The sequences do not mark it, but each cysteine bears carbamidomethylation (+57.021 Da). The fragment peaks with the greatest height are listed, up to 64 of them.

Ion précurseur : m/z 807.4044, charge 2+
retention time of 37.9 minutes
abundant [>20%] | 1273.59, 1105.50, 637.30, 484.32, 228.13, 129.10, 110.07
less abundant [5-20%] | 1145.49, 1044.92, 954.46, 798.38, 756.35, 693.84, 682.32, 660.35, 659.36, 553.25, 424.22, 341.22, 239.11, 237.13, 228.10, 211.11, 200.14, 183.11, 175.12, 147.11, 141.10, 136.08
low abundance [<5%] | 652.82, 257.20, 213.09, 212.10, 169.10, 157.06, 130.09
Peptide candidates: {"INLPAPNPDHVGGYK plus a sodium ion in place of a proton (+21.982 Da), site not determined": "90%"}
Observed mass: 1612.794 Da
Labelled peaks:
- 110.07: immonium H
- 129.10: y1-H2O
- 130.09: y1-NH3
- 136.08: immonium Y
- 141.10: internal-PA-CO
- 147.11: y1
- 169.10: internal-PA
- 200.14: a2
- 211.11: b2-NH3
- 212.10: internal-PN
- 228.13: b2
- 237.13: internal-HV
- 341.22: b3
- 424.22: y4
- 553.25: y10^2
- 637.30: y12^2
- 652.82: b13^2
- 660.35: y6
- 693.84: y13^2
- 954.46: b9
- 1105.50: y10
- 1273.59: y12

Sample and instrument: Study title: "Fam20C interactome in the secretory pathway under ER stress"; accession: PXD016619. Sample source (organism): Homo sapiens. Sample conditions: strain: HepG2; material: cells; genotype: FLAG-tagged Fam20C overexpression; extract: anti-FLAG immunoprecipitation, in-gel digest. The protease used was trypsin. Acquisition details: instrument Q Exactive, fragmentation HCD.